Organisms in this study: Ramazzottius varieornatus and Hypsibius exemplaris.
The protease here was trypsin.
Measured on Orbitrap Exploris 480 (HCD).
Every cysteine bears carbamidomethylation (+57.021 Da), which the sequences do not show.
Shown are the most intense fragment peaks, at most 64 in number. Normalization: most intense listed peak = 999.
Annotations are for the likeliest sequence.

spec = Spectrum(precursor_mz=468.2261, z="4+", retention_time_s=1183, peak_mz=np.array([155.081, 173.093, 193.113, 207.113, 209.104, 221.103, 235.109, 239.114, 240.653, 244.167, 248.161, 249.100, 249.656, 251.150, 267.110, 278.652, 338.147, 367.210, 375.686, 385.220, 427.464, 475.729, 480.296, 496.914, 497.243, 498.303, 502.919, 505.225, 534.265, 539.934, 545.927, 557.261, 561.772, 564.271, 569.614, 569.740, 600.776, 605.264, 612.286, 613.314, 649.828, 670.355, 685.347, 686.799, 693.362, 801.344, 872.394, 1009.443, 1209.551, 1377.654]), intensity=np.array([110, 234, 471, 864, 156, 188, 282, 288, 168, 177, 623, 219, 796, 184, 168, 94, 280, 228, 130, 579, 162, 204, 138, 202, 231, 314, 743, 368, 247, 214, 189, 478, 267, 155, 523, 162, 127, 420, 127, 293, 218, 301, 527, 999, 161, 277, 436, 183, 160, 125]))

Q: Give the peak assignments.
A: {"193.11": "y3(2+)", "207.11": "a2", "209.10": "int(HA)", "221.10": "int(HT-H2O)", "235.11": "b2", "239.11": "int(HT)", "240.65": "y4-H2O(2+)", "248.16": "y2", "249.10": "int(EH-H2O)", "249.66": "y4(2+)", "251.15": "int(IH)", "267.11": "int(EH)", "338.15": "int(AEH)", "367.21": "y3-H2O", "385.22": "y3", "427.46": "y16(4+)", "480.30": "y4-H2O", "498.30": "y4", "502.92": "y14(3+)", "534.27": "y10-H2O(2+)", "557.26": "b10(2+)", "569.61": "y16(3+)", "600.78": "b11(2+)", "649.83": "y12(2+)", "670.36": "y6", "685.35": "y13(2+)", "686.80": "b13(2+)"}

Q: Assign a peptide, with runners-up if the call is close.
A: YAEHAGRVNDSGDIHTK (secure)